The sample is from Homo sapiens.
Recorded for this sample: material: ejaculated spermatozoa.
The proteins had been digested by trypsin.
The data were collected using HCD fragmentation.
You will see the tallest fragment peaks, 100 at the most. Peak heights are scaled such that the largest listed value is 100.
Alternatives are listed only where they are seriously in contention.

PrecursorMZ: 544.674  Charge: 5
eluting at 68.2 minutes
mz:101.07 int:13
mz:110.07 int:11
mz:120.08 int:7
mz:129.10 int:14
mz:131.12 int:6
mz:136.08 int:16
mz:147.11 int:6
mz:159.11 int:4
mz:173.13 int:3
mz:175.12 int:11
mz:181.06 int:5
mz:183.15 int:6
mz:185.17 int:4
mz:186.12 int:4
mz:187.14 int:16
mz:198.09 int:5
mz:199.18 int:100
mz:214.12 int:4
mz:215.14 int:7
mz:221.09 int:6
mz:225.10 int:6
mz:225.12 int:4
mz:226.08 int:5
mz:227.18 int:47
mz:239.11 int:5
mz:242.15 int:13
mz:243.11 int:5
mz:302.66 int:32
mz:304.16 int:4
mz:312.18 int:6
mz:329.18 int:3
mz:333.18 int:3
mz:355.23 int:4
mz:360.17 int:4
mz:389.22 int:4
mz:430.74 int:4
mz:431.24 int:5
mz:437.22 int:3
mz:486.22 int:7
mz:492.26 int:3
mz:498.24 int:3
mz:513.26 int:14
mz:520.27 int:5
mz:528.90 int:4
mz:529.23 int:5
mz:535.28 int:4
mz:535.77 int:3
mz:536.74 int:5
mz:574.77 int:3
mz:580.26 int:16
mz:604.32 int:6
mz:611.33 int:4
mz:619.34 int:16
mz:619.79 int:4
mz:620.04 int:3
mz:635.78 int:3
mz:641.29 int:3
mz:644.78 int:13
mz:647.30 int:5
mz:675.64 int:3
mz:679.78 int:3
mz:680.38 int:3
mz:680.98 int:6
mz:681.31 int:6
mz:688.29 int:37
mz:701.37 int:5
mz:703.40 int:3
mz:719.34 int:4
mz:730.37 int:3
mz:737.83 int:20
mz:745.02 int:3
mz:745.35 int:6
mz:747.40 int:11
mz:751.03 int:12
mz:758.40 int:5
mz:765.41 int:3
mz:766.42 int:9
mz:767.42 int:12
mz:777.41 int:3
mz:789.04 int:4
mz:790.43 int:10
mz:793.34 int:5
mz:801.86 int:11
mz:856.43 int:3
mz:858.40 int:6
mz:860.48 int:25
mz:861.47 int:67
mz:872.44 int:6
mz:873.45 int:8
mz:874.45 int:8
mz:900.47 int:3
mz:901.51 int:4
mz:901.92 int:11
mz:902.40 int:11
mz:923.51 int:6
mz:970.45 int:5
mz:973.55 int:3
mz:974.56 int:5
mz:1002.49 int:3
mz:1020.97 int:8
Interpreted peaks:
ion	m/z
y1+ +R	175.12
y2+ +E	304.16
y5+ +SRG	604.32
y5++	302.66
y6+ +D	719.34
y6++	360.17
y8++ +HD	486.22
y9++ +T	536.74
y10++ +S	580.26
y11++ +E	644.78
y12++ +S	688.29
y13++ +V	737.83
y14++ +Q	801.86
y15++ +L	858.40
y16++ +S	901.92
y17++ +H	970.45
y17+++	647.30
y18++ +T	1020.97
y18+++	680.98
y20+++ +PI	751.03
y21+++ +N	789.04
b2+ +IL	227.18
b3+ +Q	355.23
y11-H2O++	635.78
y12-NH3++	679.78
y14-NH3++	793.34
a2+	199.18
int IT-CO	187.14
int IT	215.14
int HS	225.10
int TH	239.11
int LQ	242.15
int QN	243.11
int SLQ	329.18
immonium Q	101.07
immonium H	110.07
Plausible peptides: {"ILQNPITHSLQVSESTHDDSRGER": 0.99}
Mods: none | Molecular formula: C112H183N37O42 | Protein's organism: Homo sapiens | Order not shown by the fragments: P5-I6, H17-D18, S20-G22